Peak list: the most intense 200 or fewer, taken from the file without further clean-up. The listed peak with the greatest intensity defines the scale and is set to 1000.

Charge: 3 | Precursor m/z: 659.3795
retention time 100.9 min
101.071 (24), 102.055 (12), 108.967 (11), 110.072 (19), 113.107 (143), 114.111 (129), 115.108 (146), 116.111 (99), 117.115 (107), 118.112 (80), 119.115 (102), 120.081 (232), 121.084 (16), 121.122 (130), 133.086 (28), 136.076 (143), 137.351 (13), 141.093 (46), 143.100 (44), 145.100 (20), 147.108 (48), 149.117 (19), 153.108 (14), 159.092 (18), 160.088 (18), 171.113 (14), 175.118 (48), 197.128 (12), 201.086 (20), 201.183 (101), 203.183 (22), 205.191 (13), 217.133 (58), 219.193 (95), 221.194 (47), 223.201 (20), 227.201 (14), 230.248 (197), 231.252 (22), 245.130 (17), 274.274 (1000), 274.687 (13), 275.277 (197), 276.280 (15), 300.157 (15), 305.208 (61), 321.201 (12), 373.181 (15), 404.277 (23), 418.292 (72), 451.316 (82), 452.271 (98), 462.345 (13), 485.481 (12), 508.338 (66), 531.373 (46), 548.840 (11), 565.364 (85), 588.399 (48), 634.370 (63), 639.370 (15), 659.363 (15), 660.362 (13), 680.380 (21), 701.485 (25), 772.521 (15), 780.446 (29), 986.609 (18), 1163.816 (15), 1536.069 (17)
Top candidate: [iTRAQ8plex]-LIGLAVDYFDGGK[iTRAQ8plex] 99%
Modified residues: an iTRAQ 8-plex tag on the N-terminus and an iTRAQ 8-plex tag on K13
Mass error: -3.7 ppm
Intensity explained: 36%
Protein's organism: Homo sapiens
Measured neutral mass: 1975.117 Da
Residues whose order the peaks leave open: V6-D7, Y8-F9
Peaks accounted for:
* 113.107 = tag reporter
* 114.111 = tag reporter
* 115.108 = tag reporter
* 116.111 = tag reporter
* 117.115 = tag reporter
* 118.112 = tag reporter
* 119.115 = tag reporter
* 121.122 = tag reporter
* 136.076 = immonium Y
* 305.208 = whole tag
* 418.292 = b1
* 451.316 = y1
* 508.338 = y2
* 531.373 = b2
* 565.364 = y3
* 588.399 = b3
* 680.380 = y4
* 701.485 = b4
* 772.521 = b5
* 986.609 = b7

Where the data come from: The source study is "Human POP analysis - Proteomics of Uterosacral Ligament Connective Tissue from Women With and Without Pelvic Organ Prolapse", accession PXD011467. In terms of species, the sample is from Homo sapiens. Sample conditions: material: uterosacral ligament connective tissue. enzyme=trypsin. The instrument used was Q Exactive.